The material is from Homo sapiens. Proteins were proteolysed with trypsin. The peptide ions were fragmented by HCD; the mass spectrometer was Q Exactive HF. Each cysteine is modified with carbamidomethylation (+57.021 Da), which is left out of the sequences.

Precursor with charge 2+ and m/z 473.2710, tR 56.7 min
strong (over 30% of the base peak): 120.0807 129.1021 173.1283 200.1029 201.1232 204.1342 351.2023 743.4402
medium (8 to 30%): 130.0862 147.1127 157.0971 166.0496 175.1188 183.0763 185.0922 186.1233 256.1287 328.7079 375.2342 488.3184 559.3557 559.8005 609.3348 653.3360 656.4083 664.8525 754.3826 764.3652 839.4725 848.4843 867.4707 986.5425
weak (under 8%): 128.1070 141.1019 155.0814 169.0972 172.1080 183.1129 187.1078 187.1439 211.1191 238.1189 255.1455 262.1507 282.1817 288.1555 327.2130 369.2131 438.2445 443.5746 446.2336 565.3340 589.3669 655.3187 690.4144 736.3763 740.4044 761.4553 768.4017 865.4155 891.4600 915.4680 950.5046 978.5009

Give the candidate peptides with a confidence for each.
PSATTLLSR [secure, 99%]

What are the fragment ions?
m/z 157.0971: a(2)
m/z 175.1188: y(1)
m/z 185.0922: b(2)
m/z 238.1189: b(3)-H2O
m/z 256.1287: b(3)
m/z 262.1507: y(2)
m/z 375.2342: y(3)
m/z 488.3184: y(4)
m/z 589.3669: y(5)
m/z 690.4144: y(6)
m/z 743.4402: y(7)-H2O
m/z 761.4553: y(7)
m/z 848.4843: y(8)

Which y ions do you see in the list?
y1, y2, y3, y4, y5, y6, y7 and y8.

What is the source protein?
Serine/threonine-protein kinase Nek3 (NEK3, P51956), residues 246 to 254.

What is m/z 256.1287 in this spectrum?
Identity of m/z 256.1287: b(3) - the first 3 residues (PSA), charge 1+.

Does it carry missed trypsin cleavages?
No.